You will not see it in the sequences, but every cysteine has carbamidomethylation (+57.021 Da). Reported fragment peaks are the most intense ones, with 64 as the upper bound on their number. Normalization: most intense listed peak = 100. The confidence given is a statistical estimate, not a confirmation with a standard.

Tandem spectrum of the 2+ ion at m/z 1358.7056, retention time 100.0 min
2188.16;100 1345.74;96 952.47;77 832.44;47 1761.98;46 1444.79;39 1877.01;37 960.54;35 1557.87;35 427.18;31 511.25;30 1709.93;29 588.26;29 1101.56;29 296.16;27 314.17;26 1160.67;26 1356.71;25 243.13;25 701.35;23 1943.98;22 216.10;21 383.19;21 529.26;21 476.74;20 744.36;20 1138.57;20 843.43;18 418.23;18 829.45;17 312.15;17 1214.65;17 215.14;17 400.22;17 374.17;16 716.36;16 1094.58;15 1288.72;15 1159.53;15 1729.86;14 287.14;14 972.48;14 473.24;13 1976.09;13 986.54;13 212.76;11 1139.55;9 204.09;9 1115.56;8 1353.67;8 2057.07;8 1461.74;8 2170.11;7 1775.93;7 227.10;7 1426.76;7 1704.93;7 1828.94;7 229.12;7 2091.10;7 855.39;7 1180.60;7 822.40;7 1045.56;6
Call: ELASQPDVDGFLVGGASLKPEFVDII
Assignment confidence: 0.99
Mods: none
Calculated mass: 2715.4007 Da
Protein match: Triosephosphate isomerase (TPI1, P60174)
Residues: 220-245
Organism: Homo sapiens
Matched peaks:
  215.14 a(2)
  216.10 internal SQ
  227.10 internal PE
  229.12 internal DI
  243.13 b(2)
  287.14 internal ASQ
  296.16 b(3)-18
  312.15 internal PDV
  314.17 b(3)
  374.17 internal PEF
  383.19 b(4)-18
  400.22 internal LASQ
  427.18 internal PDVD
  473.24 internal PEFV
  511.25 b(5)-18
  529.26 b(5)
  701.35 internal PEFVDI
  822.40 b(8)-18
  832.44 y(7)
  960.54 y(8)
  1094.58 y(21)^2
  1159.53 b(11)
  1160.67 y(10)
  1214.65 y(11)-17
  1288.72 y(12)
  1345.74 y(13)
  1353.67 b(13)-18
  1444.79 y(14)
  1557.87 y(15)
  1761.98 y(17)
  1877.01 y(18)
  1976.09 y(19)
  2091.10 y(20)
  2170.11 y(21)-18
  2188.16 y(21)

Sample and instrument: The sample comes from Homo sapiens. The sample: material: lung tissue; clinical group: lung adenocarcinoma tumor; method: nanoLC-MS/MS, Q Exactive Plus, data-dependent, label-free. Acquired with HCD fragmentation.